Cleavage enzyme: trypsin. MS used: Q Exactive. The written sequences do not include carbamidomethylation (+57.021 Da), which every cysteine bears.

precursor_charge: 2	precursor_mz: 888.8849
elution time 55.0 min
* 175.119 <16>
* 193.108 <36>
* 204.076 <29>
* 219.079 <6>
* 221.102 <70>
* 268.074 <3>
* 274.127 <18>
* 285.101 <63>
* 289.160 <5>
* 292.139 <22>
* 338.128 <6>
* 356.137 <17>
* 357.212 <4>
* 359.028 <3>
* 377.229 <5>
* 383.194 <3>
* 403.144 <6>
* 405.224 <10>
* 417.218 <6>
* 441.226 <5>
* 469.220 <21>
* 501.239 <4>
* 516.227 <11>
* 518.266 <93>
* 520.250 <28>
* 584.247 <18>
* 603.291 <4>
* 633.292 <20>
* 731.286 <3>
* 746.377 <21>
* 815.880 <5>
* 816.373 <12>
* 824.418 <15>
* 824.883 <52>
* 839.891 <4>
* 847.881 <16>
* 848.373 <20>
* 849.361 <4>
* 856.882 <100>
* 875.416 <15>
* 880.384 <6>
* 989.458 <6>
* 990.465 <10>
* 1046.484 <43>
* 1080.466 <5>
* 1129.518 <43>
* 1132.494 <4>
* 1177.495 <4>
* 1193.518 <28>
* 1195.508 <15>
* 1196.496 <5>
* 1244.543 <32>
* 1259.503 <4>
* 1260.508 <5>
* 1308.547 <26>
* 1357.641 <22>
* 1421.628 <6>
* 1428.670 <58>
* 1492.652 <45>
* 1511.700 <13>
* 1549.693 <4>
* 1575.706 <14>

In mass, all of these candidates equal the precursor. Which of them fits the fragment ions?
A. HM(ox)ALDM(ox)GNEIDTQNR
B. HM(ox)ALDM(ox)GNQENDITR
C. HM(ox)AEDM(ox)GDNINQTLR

A
The number of matched b and y ions is 19 for A, 13 for B and 5 for C.

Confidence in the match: firm
Assigned peaks:
175.119: y1
221.102: b2-CH4SO
285.101: b2
289.160: y2
292.139: b3-CH4SO
338.128: b3-H2O
356.137: b3
405.224: b4-CH4SO
417.218: y3
441.226: a4
469.220: b4
501.239: y4-NH3
518.266: y4
520.250: b5-CH4SO
584.247: b5
633.292: y5
731.286: b6
746.377: y6
856.882: precursor-CH4SO^2+
875.416: y7
989.458: y8
1046.484: y9
1129.518: y10-CH4SO
1193.518: y10
1195.508: b11-CH4SO
1244.543: y11-CH4SO
1259.503: b11
1260.508: b11 M+1
1308.547: y11
1421.628: y12
1428.670: y13-CH4SO
1492.652: y13
1575.706: y14-CH4SO